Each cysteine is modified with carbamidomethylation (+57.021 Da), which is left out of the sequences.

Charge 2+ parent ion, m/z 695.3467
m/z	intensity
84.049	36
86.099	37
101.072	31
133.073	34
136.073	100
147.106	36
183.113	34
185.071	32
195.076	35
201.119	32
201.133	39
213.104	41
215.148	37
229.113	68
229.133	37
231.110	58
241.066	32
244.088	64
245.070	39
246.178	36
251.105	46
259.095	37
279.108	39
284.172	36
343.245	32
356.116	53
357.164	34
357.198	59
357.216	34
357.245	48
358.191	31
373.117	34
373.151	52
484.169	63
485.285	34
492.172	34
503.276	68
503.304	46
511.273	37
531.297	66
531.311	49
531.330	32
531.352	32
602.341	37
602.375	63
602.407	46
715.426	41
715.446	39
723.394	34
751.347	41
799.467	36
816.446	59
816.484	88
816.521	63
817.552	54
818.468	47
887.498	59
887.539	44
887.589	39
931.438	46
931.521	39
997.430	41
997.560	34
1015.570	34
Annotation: 357.245 (y(3)), 816.446 (y(7)), 887.498 (y(8)), 86.099 (immonium L/I)
Best candidate: NDLCALECGIPK
Chance of being right: 0.85
Competing matches: FIPYTEEFSEK, probability 0.05
Modifications: only the fixed ones; Molecular formula: C57H96N16O20S2; Calculated mass: 1388.6428 Da; Mass error: +25.9 ppm; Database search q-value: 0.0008; Measured neutral mass: 1388.679 Da

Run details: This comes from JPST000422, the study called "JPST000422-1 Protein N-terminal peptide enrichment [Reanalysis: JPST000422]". Enzymatic digestion was performed using trypsin. Data were collected on Orbitrap Fusion Lumos.